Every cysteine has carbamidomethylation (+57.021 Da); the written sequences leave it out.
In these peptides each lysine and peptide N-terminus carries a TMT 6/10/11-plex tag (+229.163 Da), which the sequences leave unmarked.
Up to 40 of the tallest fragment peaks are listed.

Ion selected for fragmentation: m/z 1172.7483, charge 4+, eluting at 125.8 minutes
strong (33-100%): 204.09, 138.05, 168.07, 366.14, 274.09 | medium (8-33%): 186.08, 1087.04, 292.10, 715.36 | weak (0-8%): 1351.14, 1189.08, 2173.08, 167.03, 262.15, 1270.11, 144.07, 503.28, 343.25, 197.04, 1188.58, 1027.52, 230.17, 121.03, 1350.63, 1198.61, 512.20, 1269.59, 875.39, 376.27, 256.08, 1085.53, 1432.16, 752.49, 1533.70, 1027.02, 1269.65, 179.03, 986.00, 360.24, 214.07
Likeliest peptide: LCPDCPLLAPLN[Glycan:HexNAc5Hex6Fuc1NeuAc2]DSR selected as M+2, probability 90%
Chemical formula: C185[13C]4H310N29[15N]O101S2 | Bonds covered: 8 of 14 | Species: Bos taurus | Order not fixed by the main ion series: P3-D4, P6-L7, P10-D13, S14-R15
Explained peaks:
mz,ion
138.05,oxonium HexNAc fragment
144.07,oxonium HexNAc fragment
168.07,oxonium HexNAc-2H2O
186.08,oxonium HexNAc-H2O
204.09,oxonium HexNAc
230.17,whole tag
262.15,y2
274.09,oxonium NeuAc-H2O
292.10,oxonium NeuAc
343.25,b1
366.14,oxonium HexHexNAc
503.28,b2
512.20,oxonium HexHexNAcFuc
715.36,b4
875.39,b5
1085.53,b7
1087.04,Y1^2+
1188.58,Y2^2+
1189.08,Y2^2+ iso1
1198.61,b8
1269.65,b9
1350.63,Y4^2+
1351.14,Y4^2+ iso1
2173.08,Y1

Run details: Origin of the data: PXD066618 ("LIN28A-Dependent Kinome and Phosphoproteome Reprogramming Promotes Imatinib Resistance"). Sample source (organism): Homo sapiens. The study compares the proteome and phosphoproteome of the K562 chronic myeloid leukemia cell line with an imatinib-resistant derivative (ImR), cultured with or without imatinib, to find mediators of tyrosine kinase inhibitor resistance. Further TMT plexes compare ImR cells with LIN28A shRNA knockdown against scrambled control, and K562 cells overexpressing LIN28A against empty vector. Each run is a high-pH fraction of one multiplexed TMT-11plex pool, so conditions are mixed within each run. Recorded for this sample: material: cells; medium: IMDM with GlutaMAX and 10% fetal bovine serum; extract: pSer/pThr phosphopeptides (Ti4+-IMAC). Protease: trypsin. The instrument was Q Exactive Plus, and the fragmentation method was HCD.